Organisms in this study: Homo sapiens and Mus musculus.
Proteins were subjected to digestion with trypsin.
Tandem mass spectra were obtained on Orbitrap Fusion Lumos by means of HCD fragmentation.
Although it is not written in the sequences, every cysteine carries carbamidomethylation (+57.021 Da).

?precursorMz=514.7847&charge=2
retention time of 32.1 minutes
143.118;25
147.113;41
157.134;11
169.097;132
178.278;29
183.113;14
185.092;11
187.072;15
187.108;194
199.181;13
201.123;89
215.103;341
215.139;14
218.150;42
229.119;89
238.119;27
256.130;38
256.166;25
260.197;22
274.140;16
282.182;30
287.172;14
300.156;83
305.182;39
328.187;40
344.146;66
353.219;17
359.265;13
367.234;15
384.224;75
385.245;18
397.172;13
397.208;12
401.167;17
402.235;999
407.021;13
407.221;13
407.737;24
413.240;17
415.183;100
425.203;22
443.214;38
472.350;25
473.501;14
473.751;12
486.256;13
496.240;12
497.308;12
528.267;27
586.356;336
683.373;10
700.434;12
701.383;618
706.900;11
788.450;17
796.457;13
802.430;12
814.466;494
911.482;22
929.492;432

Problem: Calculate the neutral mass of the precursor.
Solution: The neutral mass is 1027.555 Da, from (m/z − 1.00728) × 2.

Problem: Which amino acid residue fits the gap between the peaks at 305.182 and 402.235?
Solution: The gap equals 97.053 and corresponds to proline (P), which has a residue mass of 97.053.

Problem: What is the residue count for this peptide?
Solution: Number of residues: 10.

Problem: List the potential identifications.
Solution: VDLDAIPSAK
Reliability: 0.99

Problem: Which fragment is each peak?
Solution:
147.113 y1
185.092 int PS
187.072 int DA
187.108 a2
201.123 y2-NH3
215.103 b2
218.150 y2
229.119 int DL
238.119 int PSA-H2O
256.130 int PSA
282.182 int AIP
287.172 y3-H2O
300.156 int LDA
305.182 y3
328.187 b3
344.146 int DLD
384.224 y4-H2O
397.208 int DAIP
402.235 y4
407.737 y8^2
413.240 int LDAI
415.183 int DLDA
425.203 b4-H2O
443.214 b4
496.240 b5-H2O
497.308 y5-H2O
586.356 y6
683.373 y7-H2O
701.383 y7
796.457 y8-H2O
814.466 y8
911.482 y9-H2O
929.492 y9